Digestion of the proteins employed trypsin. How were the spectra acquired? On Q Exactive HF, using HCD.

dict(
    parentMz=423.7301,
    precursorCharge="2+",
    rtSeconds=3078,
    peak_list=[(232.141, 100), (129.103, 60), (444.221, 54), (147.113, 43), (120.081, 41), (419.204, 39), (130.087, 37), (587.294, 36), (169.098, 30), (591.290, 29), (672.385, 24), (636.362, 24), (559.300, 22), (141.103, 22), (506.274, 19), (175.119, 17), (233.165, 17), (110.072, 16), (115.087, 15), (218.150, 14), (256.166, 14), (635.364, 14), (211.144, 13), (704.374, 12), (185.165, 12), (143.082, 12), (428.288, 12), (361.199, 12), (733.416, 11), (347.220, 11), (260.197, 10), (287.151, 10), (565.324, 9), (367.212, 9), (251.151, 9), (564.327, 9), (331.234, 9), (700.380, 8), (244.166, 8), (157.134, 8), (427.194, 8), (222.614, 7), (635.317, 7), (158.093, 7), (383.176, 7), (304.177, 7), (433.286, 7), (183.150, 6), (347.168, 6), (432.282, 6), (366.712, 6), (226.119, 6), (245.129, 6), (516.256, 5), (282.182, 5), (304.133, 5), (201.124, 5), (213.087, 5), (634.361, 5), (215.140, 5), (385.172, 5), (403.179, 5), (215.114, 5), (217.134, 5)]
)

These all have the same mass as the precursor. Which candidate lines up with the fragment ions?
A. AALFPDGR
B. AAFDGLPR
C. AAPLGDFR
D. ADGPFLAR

Selected: A, AALFPDGR.

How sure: confident, 99%
Ions assigned: 175.119 y1+ +R, 232.141 y2+ +G, 347.168 y3+ +D, 444.221 y4+ +P, 222.614 y4++, 591.290 y5+ +F, 704.374 y6+ +L, 143.082 b2+ +AA, 256.166 b3+ +L, 158.093 y1-NH3+, 215.114 y2-NH3+, 427.194 y4-NH3+, 115.087 a2+, 120.081 imm(F)
Likely also present: IPAMTIAK (2+, m/z 422.75): 147.113 y1+, 211.144 b2+, 218.150 y2+, 282.182 b3+, 331.234 y3+, 432.282 y4+, 634.361 y6+